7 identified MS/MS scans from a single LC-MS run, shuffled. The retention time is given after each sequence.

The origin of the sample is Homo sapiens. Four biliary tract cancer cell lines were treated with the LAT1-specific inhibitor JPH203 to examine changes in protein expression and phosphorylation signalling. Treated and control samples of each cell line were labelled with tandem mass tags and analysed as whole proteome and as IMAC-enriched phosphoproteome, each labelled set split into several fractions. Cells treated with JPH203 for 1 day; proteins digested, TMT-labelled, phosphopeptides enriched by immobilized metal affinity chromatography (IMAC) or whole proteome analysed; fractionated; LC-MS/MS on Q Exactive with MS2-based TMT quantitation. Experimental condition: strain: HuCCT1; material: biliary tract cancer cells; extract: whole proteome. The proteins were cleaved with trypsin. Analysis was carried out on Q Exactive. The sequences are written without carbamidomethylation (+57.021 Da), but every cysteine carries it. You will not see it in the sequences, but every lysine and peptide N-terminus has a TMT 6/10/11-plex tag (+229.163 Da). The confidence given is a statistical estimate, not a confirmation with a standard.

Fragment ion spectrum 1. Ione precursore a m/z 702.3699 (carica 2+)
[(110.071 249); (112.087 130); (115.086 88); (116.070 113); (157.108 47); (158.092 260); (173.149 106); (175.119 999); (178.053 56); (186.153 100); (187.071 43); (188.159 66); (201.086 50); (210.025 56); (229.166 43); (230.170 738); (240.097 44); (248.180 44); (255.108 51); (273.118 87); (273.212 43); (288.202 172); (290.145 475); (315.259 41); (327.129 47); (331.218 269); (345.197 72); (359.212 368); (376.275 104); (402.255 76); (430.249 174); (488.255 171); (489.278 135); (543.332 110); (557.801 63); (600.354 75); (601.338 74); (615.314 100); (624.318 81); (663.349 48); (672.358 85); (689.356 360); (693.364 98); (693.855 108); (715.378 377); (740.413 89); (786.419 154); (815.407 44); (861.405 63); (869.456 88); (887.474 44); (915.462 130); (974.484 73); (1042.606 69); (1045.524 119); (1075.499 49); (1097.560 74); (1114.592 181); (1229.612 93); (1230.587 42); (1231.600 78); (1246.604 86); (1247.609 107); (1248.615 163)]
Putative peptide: EALGDAQ[Deamidated]QSVR
Reliability: confident
Next best: none in contention
Interpreted peaks: 175.119 y1, 230.170 cleaved tag, 715.378 b5, 359.212 b1, 689.356 y6, 331.218 a1, 158.092 y1-NH3, 430.249 b2, 786.419 b6, 489.278 y4, 112.087 immonium R-NH3, 915.462 b7, 1045.524 y10, 543.332 b3, 693.855 p-NH3++, 693.364 p-H2O++, 1229.612 b10, 402.255 a2, 600.354 b4, 974.484 y9, 861.405 y8, 201.086 internal-AQ[Deamidated], 157.108 y1-H2O, 187.071 internal-DA
RT: 67.7 min

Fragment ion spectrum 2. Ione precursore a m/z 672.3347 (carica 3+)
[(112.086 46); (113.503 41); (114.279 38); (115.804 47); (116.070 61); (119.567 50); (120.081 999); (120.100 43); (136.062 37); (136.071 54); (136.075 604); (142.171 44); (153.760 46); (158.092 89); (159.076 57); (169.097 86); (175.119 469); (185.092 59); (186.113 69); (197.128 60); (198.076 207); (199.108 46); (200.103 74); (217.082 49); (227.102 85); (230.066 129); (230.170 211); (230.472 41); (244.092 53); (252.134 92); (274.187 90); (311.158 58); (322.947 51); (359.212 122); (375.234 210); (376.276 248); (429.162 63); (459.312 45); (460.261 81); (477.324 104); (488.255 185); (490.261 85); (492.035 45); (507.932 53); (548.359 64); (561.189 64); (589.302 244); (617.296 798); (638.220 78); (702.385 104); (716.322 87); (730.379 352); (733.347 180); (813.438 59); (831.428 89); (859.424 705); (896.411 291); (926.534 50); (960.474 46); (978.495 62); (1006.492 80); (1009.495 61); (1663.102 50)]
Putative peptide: EEEIEFLYNEN[Deamidated]TVR
Reliability: confident
Next best: none in contention
Interpreted peaks: 120.081 immonium F, 617.296 b3, 859.424 b5, 136.075 immonium Y, 175.119 y1, 730.379 b4, 896.411 y7, 589.302 a3, 230.170 cleaved tag, 375.234 y3, 488.255 b2, 733.347 y6, 359.212 b1, 702.385 a4, 274.187 y2, 158.092 y1-NH3, 831.428 a5, 716.322 y6-NH3, 490.261 y4, 460.261 a2, 1006.492 b6, 978.495 a6, 1009.495 y8, 244.092 internal-NE, 217.082 internal-N[Deamidated]T, 112.086 immonium R-NH3
RT: 117.0 min

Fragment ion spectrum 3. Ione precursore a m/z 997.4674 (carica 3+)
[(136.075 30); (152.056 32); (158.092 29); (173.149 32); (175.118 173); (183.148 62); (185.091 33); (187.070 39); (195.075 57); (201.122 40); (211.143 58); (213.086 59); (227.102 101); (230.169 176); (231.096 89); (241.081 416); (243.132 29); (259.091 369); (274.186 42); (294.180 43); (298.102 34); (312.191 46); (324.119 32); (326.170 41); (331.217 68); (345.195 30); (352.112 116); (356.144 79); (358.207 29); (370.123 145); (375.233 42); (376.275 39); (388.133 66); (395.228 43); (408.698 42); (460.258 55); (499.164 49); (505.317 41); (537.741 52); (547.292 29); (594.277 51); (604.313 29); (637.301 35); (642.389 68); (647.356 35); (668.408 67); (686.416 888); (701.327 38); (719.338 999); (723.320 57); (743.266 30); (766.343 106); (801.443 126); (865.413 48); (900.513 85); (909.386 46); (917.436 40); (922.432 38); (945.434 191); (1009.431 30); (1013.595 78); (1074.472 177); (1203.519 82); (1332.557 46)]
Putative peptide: TESGDPEEEEEEEEELVDPLTTVR
Reliability: fairly confident
Next best: none in contention
Interpreted peaks: 719.338 b5, 686.416 y6, 241.081 internal-EE-H2O, 259.091 internal-EE, 945.434 b7, 1074.472 b8, 230.169 cleaved tag, 175.118 y1, 370.123 internal-EEE-H2O, 801.443 y7, 227.102 internal-PE, 231.096 internal-EE-CO, 900.513 y8, 1203.519 b9, 356.144 internal-PEE, 1013.595 y9, 331.217 b1, 668.408 y6-H2O, 388.133 internal-EEE, 183.148 internal-PL-CO, 213.086 internal-DP, 211.143 internal-PL, 460.258 b2, 312.191 internal-PLT, 1332.557 b10, 294.180 internal-PLT-H2O, 274.186 y2, 375.233 y3, 326.170 internal-DPL, 201.122 internal-TV, 917.436 a7, 701.327 b5-H2O, 185.091 internal-DP-CO, 743.266 internal-PEEEEE, 243.132 internal-EL, 358.207 y3-NH3, 158.092 y1-NH3, 604.313 b4, 547.292 b3
RT: 119.4 min

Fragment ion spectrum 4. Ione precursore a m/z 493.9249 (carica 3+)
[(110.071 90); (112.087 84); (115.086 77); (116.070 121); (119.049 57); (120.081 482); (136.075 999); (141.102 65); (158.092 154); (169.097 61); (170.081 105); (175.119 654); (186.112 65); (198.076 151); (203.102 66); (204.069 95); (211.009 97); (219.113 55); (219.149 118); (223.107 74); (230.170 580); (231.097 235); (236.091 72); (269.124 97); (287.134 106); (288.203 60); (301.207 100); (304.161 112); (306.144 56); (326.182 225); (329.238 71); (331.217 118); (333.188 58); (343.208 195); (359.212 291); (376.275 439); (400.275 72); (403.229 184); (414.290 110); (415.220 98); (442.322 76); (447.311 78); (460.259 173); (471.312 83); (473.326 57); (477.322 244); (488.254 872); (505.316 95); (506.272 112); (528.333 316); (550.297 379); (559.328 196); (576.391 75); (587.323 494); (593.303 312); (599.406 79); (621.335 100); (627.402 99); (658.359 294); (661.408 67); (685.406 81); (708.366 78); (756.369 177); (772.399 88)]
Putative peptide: EQ[Deamidated]VANSAFVER
Reliability: confident
Next best: none in contention
Interpreted peaks: 488.254 b2, 175.119 y1, 230.170 cleaved tag, 587.323 b3, 120.081 immonium F, 550.297 y4, 658.359 b4, 359.212 b1, 559.328 a3, 403.229 y3, 460.259 a2, 158.092 y1-NH3, 331.217 a1, 304.161 y2, 287.134 y2-NH3, 621.335 y5, 772.399 b5, 112.087 immonium R-NH3, 708.366 y6, 306.144 internal-SAF, 219.113 internal-AF
RT: 74.2 min

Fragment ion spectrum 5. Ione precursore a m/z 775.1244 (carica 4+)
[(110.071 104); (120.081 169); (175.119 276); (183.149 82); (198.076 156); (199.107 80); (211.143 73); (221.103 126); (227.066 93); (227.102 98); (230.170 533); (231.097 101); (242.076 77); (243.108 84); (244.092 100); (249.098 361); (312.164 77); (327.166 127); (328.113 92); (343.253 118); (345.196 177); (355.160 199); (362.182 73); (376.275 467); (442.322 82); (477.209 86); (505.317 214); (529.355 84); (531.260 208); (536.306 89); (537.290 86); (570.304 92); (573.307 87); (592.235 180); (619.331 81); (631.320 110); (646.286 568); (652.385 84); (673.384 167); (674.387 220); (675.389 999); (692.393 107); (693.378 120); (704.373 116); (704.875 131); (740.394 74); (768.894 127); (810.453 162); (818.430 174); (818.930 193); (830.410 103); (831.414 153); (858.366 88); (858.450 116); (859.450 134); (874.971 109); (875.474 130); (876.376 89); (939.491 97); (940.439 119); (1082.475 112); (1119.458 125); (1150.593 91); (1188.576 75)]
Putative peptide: DGEDQ[Deamidated]TQDTELVETRPAGDGTFQ[Deamidated]K
Reliability: fairly confident
Next best: none in contention
Interpreted peaks: 646.286 b4, 230.170 cleaved tag, 376.275 y1, 505.317 y2, 531.260 b3, 818.930 y13++ M+1, 345.196 b1, 818.430 y13++, 120.081 immonium F, 810.453 y5, 704.875 y11++ M+1, 875.474 y14++ M+1, 768.894 y12++, 1119.458 b8, 704.373 y11++, 874.971 y14++, 244.092 internal-AGD, 939.491 y15++, 1150.593 y9, 876.376 b6, 858.366 b6-H2O, 652.385 y3
RT: 90.6 min

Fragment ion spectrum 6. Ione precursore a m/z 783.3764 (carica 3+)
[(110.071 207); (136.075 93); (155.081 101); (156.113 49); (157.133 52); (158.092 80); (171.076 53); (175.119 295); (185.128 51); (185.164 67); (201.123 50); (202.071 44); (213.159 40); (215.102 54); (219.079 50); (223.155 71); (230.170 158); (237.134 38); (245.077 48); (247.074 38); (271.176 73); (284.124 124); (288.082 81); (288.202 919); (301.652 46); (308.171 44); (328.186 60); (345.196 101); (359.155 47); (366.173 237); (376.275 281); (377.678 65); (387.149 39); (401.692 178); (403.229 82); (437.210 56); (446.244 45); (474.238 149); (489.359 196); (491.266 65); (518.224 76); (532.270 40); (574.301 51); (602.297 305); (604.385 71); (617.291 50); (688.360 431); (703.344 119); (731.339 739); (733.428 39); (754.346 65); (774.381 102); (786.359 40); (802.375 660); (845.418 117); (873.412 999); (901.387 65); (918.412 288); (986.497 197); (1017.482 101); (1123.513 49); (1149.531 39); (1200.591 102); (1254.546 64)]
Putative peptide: DQ[Deamidated]QEAALVDMVN[Deamidated]DGVEDLR
Reliability: confident
Next best: none in contention
Interpreted peaks: 873.412 b6, 288.202 y2, 731.339 b4, 802.375 b5, 688.360 y6, 602.297 b3, 175.119 y1, 918.412 y8, 986.497 b7, 230.170 cleaved tag, 474.238 b2, 703.344 a4, 845.418 a6, 1200.591 b9, 774.381 a5, 1017.482 y9, 345.196 b1, 403.229 y3, 288.082 internal-N[Deamidated]DG, 158.092 y1-NH3, 271.176 y2-NH3, 185.164 internal-LV-CO, 901.387 y8-NH3, 328.186 internal-LVD, 215.102 internal-VD, 157.133 internal-AL-CO, 574.301 a3, 185.128 internal-AL, 219.079 internal-DM-CO, 245.077 internal-ED, 446.244 a2, 213.159 internal-LV, 786.359 y7-NH3, 532.270 y4, 387.149 internal-Q[Deamidated]QE, 247.074 internal-DM
RT: 118.8 min

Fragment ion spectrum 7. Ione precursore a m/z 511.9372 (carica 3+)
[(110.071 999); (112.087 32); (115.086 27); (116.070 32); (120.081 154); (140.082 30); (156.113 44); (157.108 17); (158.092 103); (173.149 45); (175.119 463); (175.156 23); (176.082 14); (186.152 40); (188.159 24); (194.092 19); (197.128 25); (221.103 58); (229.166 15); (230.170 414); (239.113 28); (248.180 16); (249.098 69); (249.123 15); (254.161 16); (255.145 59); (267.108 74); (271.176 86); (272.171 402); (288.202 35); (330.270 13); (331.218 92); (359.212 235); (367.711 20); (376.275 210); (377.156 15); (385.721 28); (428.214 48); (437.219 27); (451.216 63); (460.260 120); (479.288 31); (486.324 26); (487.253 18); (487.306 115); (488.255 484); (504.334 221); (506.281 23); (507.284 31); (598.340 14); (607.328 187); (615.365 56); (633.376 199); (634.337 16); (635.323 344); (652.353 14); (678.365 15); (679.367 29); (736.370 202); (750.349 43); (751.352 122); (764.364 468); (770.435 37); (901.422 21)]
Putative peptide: EEFEHQ[Deamidated]QK
Reliability: confident
Next best: none in contention
Interpreted peaks: 110.071 immonium H, 488.255 b2, 764.364 b4, 230.170 cleaved tag, 635.323 b3, 359.212 b1, 504.334 y2, 376.275 y1, 736.370 a4, 633.376 y3, 607.328 a3, 120.081 immonium F, 460.260 a2, 487.306 y2-NH3, 331.218 a1, 267.108 internal-EH, 249.098 internal-EH-H2O, 451.216 b5++, 615.365 y3-H2O, 770.435 y4, 385.721 y4++, 239.113 internal-EH-CO, 486.324 y2-H2O, 901.422 b5
RT: 57.4 min